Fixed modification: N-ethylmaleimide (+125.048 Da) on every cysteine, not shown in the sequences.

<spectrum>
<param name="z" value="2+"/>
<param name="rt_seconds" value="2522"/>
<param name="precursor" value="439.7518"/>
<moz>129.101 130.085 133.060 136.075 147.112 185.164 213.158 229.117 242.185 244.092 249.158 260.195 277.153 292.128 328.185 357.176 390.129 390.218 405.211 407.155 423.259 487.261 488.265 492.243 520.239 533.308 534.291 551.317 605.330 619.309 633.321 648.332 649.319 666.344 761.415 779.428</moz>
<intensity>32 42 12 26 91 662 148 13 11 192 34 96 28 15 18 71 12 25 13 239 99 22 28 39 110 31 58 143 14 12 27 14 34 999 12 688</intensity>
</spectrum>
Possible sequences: {"VLDQYIK": "99%"}
Theoretical neutral mass: 877.4909 Da
Precursor mass error: -2.1 ppm
Explained intensity: 96%
Backbone bonds with an ion: 6 of 6
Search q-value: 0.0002
Fragment assignments:
129.101	y1-H2O
130.085	y1-NH3
136.075	imm Y
147.112	y1
185.164	a2
213.158	b2
229.117	LD internal
242.185	y2-H2O
244.092	DQ internal
249.158	YI-CO internal
260.195	y2
277.153	YI internal
292.128	QY internal
328.185	b3
357.176	LDQ internal
390.218	y6++
405.211	QYI internal
407.155	DQY internal
423.259	y3
520.239	LDQY internal
533.308	y4-H2O
534.291	y4-NH3
551.317	y4
619.309	b5
648.332	y5-H2O
649.319	y5-NH3
666.344	y5
761.415	y6-H2O
779.428	y6

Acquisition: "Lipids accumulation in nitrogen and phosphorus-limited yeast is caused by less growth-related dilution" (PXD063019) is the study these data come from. The study covers Yarrowia lipolytica and Rhodotorula toruloides. Proteins were proteolysed with trypsin. The fragmentation method was HCD.